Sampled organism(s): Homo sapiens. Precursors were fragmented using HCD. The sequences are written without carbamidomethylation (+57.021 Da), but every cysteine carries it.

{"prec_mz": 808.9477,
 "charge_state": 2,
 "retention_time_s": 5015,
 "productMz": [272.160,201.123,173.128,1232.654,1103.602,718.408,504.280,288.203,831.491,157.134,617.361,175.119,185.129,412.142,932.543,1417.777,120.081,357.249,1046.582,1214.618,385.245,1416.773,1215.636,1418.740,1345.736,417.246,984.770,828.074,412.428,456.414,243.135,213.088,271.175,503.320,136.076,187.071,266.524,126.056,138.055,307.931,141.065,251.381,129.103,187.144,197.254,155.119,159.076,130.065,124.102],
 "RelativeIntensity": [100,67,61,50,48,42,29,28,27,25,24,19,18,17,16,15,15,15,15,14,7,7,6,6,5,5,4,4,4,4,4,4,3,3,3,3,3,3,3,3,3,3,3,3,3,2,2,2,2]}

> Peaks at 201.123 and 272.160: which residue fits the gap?
Gap: 71.037 | Match: alanine (A) | Residue mass: 71.037

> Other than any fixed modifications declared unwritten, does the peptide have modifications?
Negative.

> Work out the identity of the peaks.
- int AI-CO, 157.13
- int EG-CO, 159.08
- a2, 173.13
- y1, 175.12
- int AI, 185.13
- int EG, 187.07
- b2, 201.12
- int IE, 243.14
- y2-NH3, 271.18
- b3, 272.16
- y2, 288.20
- a4, 357.25
- b4, 385.25
- y3, 417.25
- y4, 504.28
- y5, 617.36
- y6, 718.41
- y7, 831.49
- y8, 932.54
- y9, 1046.58
- y10, 1103.60
- y11, 1232.65
- y12, 1345.74
- y13, 1416.77

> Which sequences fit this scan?
TVAIEGNTLTLSEIR
How sure: high
Close rivals: none close

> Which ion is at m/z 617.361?
The signal at m/z 617.361 corresponds to y5, namely the last 5 residues (LSEIR), charge 1+.